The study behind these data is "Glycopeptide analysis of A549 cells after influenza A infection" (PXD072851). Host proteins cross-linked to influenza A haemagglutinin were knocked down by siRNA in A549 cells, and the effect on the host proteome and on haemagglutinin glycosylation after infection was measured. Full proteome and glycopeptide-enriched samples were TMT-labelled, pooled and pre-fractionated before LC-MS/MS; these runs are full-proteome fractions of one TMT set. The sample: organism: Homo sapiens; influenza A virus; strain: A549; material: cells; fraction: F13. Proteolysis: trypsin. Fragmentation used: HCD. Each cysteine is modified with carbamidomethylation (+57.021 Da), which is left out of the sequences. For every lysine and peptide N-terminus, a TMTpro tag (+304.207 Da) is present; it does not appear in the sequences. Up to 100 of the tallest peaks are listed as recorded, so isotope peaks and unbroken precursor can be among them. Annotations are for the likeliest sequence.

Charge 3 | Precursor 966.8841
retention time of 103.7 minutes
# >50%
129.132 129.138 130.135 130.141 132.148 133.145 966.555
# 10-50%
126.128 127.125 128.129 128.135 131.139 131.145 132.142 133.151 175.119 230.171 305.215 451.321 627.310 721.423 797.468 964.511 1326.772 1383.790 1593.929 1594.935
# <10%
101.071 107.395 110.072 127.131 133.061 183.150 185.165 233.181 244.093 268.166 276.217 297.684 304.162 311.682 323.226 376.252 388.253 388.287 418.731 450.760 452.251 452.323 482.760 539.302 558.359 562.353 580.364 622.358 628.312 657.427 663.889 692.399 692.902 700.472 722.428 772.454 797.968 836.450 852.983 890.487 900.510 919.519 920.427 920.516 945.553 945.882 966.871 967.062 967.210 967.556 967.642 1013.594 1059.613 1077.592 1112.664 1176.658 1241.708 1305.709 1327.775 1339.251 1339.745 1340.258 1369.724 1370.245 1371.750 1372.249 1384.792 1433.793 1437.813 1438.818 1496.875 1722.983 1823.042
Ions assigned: 101.071 Imm-Q, 126.128 reporter ion, 127.125 reporter ion, 127.131 reporter ion, 128.129 reporter ion, 128.135 reporter ion, 129.132 reporter ion, 129.138 reporter ion, 130.135 reporter ion, 130.141 reporter ion, 131.139 reporter ion, 131.145 reporter ion, 132.142 reporter ion, 132.148 reporter ion, 133.145 reporter ion, 133.151 reporter ion, 175.119 y1, 244.093 int DQ, 268.166 int PLG, 304.162 y2, 305.215 whole tag, 452.251 b1, 558.359 b3-CH4SO, 622.358 b3, 627.310 y5, 628.312 y5 13C, 657.427 b4-CH4SO, 663.889 y9++, 692.399 y10++, 692.902 y10++ 13C, 700.472 int PGLK, 721.423 b4, 722.428 b4 13C, 772.454 b5-CH4SO, 797.468 y12++, 797.968 y12++ 13C, 836.450 b5, 852.983 y13-H2O++, 900.510 b6-CH4SO, 945.553 p-CH4SO+++, 945.882 p-CH4SO+++ 13C, 964.511 b6, 1013.594 b7-CH4SO, 1059.613 y6, 1077.592 b7, 1112.664 b8-CH4SO, 1176.658 b8, 1241.708 b9-CH4SO, 1305.709 b9, 1326.772 y9, 1327.775 y9 13C, 1383.790 y10, 1384.792 y10 13C, 1496.875 y11, 1593.929 y12, 1594.935 y12 13C, 1722.983 y13
ID: M[Oxidation]GLVDQLVEPLGPGLKPPEER
How sure: firm, 99%
PTMs: oxidation on M1
Molecular formula: C117[13C]14H218N28[15N]4O38S
Calculated mass: 2897.6182 Da
Share of listed intensity explained: 77%
Bonds covered: 15 of 20
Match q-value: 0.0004
Protein match: Trifunctional enzyme subunit alpha, mitochondrial (HADHA, P40939)
Protein positions: 215-235
Measured neutral mass: 2897.630 Da
Residues whose order the peaks leave open: G2-L3, P13-L15, P17-E19